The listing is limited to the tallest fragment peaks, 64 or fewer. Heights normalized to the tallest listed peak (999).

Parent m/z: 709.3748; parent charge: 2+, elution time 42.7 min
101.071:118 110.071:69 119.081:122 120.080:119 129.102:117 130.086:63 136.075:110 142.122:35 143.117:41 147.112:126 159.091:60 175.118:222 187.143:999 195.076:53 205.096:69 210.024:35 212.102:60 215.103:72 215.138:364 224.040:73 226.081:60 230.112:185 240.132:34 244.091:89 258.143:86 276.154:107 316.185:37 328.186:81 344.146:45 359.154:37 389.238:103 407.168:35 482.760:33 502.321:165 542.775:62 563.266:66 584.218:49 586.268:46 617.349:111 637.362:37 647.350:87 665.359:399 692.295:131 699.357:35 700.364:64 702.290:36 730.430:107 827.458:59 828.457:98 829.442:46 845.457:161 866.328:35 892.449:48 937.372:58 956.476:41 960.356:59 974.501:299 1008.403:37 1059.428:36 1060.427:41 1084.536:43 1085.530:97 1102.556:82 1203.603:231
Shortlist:
1. TLTQEDLDLLEK 99%
Modifications: none | Molecular formula: C61H104N14O24 | Calculated monoisotopic mass: 1416.7348 Da | Precursor error: +0.2 ppm | Intensity explained: 58% | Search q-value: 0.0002 | Stretches of unproven order: T1-L2
What each peak is: immonium Q = 101.071, y1-H2O+ = 129.102, y1-NH3+ = 130.086, y1+ = 147.112, a2+ = 187.143, int(TQ-H2O) = 212.102, b2+ = 215.138, int(TQ) = 230.112, y2-H2O+ = 258.143, y2+ = 276.154, b3+ = 316.185, int(DLD) = 344.146, int(TQE) = 359.154, y3+ = 389.238, y4+ = 502.321, y9-H2O++ = 542.775, y5+ = 617.349, precursor-H2O++ = 700.364, y6+ = 730.430, y7+ = 845.457, y8+ = 974.501, y9-H2O+ = 1084.536, y9-NH3+ = 1085.530, y9+ = 1102.556, y10+ = 1203.603

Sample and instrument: Proteins were proteolysed with trypsin. The instrument in this experiment was Q Exactive HF.